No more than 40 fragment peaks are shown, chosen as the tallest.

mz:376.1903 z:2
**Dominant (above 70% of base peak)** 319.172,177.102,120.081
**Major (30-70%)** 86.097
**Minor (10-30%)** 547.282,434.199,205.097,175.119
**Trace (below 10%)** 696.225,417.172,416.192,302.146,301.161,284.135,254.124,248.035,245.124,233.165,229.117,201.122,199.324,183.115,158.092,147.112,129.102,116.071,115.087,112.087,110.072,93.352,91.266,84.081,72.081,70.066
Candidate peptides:
- GFLDGSR: 95%
Chemical formula: C32H50N10O11
Error: -0.0 ppm
Matched intensity: 92%
Backbone bonds with an ion: 4 of 6
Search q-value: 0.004
Neutral mass: 750.366 Da
Fragment annotation: {"y1": 175.12, "y3": 319.17, "y4": 434.20, "y5": 547.28, "b2": 205.10, "y1-NH3": 158.09, "y2-NH3": 245.12, "y3-H2O": 301.16, "y3-NH3": 302.15, "y4-H2O": 416.19, "y4-NH3": 417.17, "a2": 177.10, "int(LD-CO)": 201.12, "int(LD)": 229.12, "L/I immonium": 86.10, "R-NH3 immonium": 112.09, "F immonium": 120.08}

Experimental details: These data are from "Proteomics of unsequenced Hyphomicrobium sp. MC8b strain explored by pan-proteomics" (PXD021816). Source organism: Hyphomicrobium sp. MC8b. Proteins were digested with trypsin. Mass spectrometer used: Q Exactive HF.